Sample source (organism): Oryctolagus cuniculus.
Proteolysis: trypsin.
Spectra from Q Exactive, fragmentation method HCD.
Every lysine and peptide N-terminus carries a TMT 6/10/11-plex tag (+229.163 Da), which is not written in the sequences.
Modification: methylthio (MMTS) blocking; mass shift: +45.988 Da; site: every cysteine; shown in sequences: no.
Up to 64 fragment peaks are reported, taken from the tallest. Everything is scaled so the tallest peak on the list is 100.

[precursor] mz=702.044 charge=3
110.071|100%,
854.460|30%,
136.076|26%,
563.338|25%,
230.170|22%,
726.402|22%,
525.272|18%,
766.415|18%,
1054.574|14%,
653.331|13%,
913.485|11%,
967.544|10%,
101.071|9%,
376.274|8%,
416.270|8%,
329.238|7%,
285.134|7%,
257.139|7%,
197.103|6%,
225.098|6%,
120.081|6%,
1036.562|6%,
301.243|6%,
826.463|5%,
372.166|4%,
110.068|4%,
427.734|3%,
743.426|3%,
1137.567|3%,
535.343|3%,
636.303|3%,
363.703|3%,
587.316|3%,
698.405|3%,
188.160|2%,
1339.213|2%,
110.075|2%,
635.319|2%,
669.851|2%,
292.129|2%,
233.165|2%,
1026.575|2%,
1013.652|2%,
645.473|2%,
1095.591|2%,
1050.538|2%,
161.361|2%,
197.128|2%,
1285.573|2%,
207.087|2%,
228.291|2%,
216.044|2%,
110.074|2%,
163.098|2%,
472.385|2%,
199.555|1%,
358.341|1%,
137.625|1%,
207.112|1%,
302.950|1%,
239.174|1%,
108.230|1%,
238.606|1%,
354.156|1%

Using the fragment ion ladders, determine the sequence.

The precursor has m/z 702.044 and charge 3+, which gives a neutral mass of 2103.110 Da.

Stepping through the y ions from the C-terminus, beginning from water plus a proton (19.018):
y1 376.274: +357.256 = K(+229.16)
y2 525.272: +148.998 = C(+45.99)
y3 653.331: +128.059 = Q
y4 766.415: +113.084 = L/I
y5 913.485: +147.070 = F
y6 1050.538: +137.053 = H
y7 1137.567: +87.029 = S
Subtracting the last y ion from MH+: 966.55 = an unresolved gap

The b series is read from the N-terminus and starts from a proton (1.007):
b1 329.238: +328.231 = V with the terminal +229.16
b2 416.270: +87.032 = S
b3 563.338: +147.068 = F
b4 726.402: +163.064 = Y
b5 854.460: +128.058 = Q
b6 967.544: +113.084 = L/I
b7 1054.574: +87.030 = S

VSFYQLSHFLQCK matches; calculated mass 2103.105 Da. The masses do not tell L from I, so that choice is not read from the ladders.

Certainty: secure
Fragment matches:
immonium Q	101.071
immonium H	110.071
immonium F	120.081
immonium Y	136.076
int SH-CO	197.103
int SH-H2O	207.087
int SH	225.098
cleaved tag	230.170
int HF-CO	257.139
int HF	285.134
int YQ	292.129
a1	301.243
b1	329.238
int SHF-H2O	354.156
int SHF	372.166
y1	376.274
b2	416.270
y2	525.272
a3	535.343
b3	563.338
b8-H2O++	587.316
y3-H2O	635.319
y3-NH3	636.303
y3	653.331
b9++	669.851
a4	698.405
b4	726.402
y4	766.415
a5	826.463
b5	854.460
y5	913.485
b6	967.544
a7	1026.575
b7-H2O	1036.562
y6	1050.538
b7	1054.574
y7	1137.567